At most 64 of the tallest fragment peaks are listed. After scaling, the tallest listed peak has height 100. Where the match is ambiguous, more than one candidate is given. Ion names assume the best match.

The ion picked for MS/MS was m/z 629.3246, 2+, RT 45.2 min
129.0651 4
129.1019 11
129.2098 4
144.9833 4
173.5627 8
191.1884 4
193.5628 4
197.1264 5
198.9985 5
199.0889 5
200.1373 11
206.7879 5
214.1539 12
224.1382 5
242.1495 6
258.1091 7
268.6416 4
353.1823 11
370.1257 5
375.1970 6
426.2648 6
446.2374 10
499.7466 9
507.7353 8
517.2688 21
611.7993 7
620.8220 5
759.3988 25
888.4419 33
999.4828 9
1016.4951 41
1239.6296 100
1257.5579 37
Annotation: 214.1539 a2 | 224.1382 b2-H2O | 242.1495 b2 | 258.1091 internal QE | 353.1823 b3-NH3 | 375.1970 y3 | 446.2374 y4 | 499.7466 y9-H2O++ | 517.2688 y5 | 620.8220 precursor-NH3++ | 759.3988 y7 | 888.4419 y8 | 999.4828 y9-NH3 | 1016.4951 y9
Plausible peptides: {"QLQEELAAAER": 0.99}
Modified residues: none; Elemental formula: C52H88N16O20; Theoretical neutral mass: 1256.6361 Da; Precursor mass error: -1.1 ppm; Intensity explained: 46%; Backbone bonds with an ion: 6 of 10; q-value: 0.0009; Protein: Myosin-9 (MYH9, P35579)

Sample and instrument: Source species: Homo sapiens. The sample: material: kidney matrix stone; clinical group: nephrolithiasis; extract: guanidine HCl/EDTA protein extract, tryptic digest. The digesting enzyme was trypsin. Which instrument? Orbitrap Fusion.